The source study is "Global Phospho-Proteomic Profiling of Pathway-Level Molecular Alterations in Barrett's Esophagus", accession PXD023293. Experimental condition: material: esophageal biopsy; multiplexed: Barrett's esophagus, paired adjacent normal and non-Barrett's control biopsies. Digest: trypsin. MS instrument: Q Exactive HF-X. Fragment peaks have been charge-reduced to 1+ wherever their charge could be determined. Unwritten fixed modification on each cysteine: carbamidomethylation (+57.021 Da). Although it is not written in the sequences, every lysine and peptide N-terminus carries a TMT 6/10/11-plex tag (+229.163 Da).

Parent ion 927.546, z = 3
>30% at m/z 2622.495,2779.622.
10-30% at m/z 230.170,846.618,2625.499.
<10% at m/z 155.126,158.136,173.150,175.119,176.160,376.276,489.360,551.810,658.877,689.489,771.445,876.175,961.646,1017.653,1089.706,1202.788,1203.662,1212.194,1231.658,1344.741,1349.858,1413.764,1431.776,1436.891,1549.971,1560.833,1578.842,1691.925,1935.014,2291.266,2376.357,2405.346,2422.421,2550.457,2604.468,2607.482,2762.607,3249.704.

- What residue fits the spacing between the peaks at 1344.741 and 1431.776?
  The difference is 87.035, which corresponds to serine (S), residue mass 87.032.

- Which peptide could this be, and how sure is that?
  * EKQEEELSFLQDKLK, confident

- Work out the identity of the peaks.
  cleaved tag	230.170
y1	376.276
y2	489.360
b5(2+)	551.810
y3	846.618
y4	961.646
y5	1089.706
y6	1202.788
a6	1203.662
b6	1231.658
b7	1344.741
y7	1349.858
b8-H2O	1413.764
b8	1431.776
y8	1436.891
y9	1549.971
b9-H2O	1560.833
b9	1578.842
b10	1691.925
b12	1935.014
b14	2405.346
y14	2422.421

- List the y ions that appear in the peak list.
  y1, y2, y3, y4, y5, y6, y7, y8, y9 and y14.

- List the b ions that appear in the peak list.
  b5, b6, b7, b8, b9, b10, b12 and b14.

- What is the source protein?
  Periplakin (PPL, O60437), residues 1085 to 1099.

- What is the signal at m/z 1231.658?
  The peak at m/z 1231.658 is assigned to b6, which represents the first 6 residues (EKQEEE), charge 1+.